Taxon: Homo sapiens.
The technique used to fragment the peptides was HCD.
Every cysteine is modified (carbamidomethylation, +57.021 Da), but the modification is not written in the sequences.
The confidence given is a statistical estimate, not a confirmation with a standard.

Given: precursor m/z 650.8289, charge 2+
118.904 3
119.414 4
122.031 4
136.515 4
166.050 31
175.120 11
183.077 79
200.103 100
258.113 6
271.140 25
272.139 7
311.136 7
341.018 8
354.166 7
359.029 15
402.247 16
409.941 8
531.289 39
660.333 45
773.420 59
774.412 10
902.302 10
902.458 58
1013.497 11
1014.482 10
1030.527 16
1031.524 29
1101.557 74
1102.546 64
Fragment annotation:
175.120  y1 +R
402.247  y3 +LN
531.289  y4 +E
660.333  y5 +E
773.420  y6 +L
902.458  y7 +E
1030.527  y8 +Q
1101.557  y9 +A
200.103  b2 +AQ
271.140  b3 +A
272.139  y2-NH3
1013.497  y8-NH3
183.077  b2-NH3
Candidate: AQAQELEELNR
Estimated probability: 99%
Close rivals: none
PTMs: none | Explained intensity: 71% | From protein: Ras association domain-containing protein 7 (RASSF7, Q02833) | Observed mass: 1299.643 Da | Residues the ladder does not order: A1-Q2, L9-N10